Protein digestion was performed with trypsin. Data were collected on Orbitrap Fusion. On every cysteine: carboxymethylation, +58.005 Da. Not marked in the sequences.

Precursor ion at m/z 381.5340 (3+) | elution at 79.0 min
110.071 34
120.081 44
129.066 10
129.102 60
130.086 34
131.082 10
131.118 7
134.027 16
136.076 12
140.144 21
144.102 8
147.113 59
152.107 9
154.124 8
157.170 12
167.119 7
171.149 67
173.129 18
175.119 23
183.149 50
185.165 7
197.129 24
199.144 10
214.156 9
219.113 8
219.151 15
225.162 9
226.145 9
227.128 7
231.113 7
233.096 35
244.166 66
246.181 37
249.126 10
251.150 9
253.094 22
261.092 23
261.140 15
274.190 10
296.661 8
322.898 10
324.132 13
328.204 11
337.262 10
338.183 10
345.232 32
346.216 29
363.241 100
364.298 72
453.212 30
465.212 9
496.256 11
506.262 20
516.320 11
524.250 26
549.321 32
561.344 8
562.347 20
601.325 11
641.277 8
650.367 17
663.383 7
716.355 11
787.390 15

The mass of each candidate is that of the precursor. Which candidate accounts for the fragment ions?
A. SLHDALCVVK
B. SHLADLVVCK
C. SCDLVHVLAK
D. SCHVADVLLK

A, i.e. SLHDALCVVK.

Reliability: 0.99
Peak labels: 110.071: immonium H, 129.102: y1-H2O, 130.086: y1-NH3, 147.113: y1, 173.129: y3^2, 246.181: y2, 324.132: int(HDA), 338.183: b3, 453.212: b4, 506.262: y4, 524.250: b5